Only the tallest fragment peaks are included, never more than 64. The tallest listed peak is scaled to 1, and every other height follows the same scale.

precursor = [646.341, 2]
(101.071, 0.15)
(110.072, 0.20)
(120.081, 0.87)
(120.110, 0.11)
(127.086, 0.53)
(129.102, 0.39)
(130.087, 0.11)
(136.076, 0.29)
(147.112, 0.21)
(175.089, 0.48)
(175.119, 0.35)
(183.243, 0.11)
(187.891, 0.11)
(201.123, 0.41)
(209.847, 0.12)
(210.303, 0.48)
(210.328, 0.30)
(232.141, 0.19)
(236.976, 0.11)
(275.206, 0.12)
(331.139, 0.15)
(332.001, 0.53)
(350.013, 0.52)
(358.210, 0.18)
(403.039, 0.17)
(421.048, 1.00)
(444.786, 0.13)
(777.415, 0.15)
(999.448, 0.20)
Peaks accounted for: 147.112: y1+ +K, 275.206: y2+ +K, 777.415: y6+, 331.139: b3+ +AMQ, 129.102: y1-H2O+, 130.087: y1-NH3+, 999.448: b9-H2O+, 175.089: a2+, 101.071: immonium Q
Possible identities: {"AMQALIEMEKK": "good"}
Mods: none
Explained intensity: 23%
Bond coverage: 4 of 10
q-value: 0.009
Protein: DNA polymerase III PolC-type (polC, P13267)
Neutral mass: 1290.667 Da
Order not shown by the fragments: A1-Q3, A4-L5, I6-E9

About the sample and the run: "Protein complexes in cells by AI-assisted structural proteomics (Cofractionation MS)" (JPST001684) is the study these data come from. The sample originates from Bacillus subtilis subsp. subtilis str. 168. Conditions of this sample: strain: 168. Proteins were subjected to digestion with trypsin. MS used: Q Exactive.